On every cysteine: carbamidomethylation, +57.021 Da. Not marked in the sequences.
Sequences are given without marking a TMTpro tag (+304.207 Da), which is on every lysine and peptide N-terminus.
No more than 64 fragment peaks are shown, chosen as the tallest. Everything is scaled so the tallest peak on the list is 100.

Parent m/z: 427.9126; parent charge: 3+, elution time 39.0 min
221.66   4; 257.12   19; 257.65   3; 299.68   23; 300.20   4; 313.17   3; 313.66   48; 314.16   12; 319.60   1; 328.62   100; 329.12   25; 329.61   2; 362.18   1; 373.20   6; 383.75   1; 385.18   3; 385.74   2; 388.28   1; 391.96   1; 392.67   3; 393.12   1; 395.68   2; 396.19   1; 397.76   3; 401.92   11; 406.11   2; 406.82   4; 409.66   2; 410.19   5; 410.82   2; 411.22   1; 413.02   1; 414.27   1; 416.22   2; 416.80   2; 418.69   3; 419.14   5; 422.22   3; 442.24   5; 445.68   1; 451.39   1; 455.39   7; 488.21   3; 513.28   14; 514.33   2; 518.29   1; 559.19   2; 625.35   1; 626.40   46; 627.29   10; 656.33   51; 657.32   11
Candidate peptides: {"HALPADTPR": 0.99}
Elemental formula: C50[13C]7H93N15[15N]2O16; Precursor mass error: -0.2 ppm; Share of listed intensity explained: 71%; Backbone bonds with an ion: 6 of 8; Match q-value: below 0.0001; From protein: Cys-tRNA(Pro) deacylase YbaK (KY5_4435c, A0A291QDB4); Organism: Streptomyces formicae; Observed mass: 1280.716 Da
Labelled peaks: 221.66 (b1 2+), 257.12 (b2 2+), 313.66 (b3 2+), 328.62 (y6 2+), 373.20 (y3), 385.18 (y7 2+), 397.76 (b5 2+), 442.24 (b1), 455.39 (b6 2+), 488.21 (y4), 513.28 (b2), 514.33 (b2 M+1), 559.19 (y5), 626.40 (b3), 627.29 (b3 M+1), 656.33 (y6), 657.32 (y6 M+1)

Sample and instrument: This sample is of Streptomyces formicae origin. Recorded for this sample: material: whole-cell biomass; medium: SFM agar; time: 5 days growth. enzyme=trypsin. Spectra from Orbitrap Eclipse, fragmentation method CID. Fragment m/z values are accurate only to about 0.5.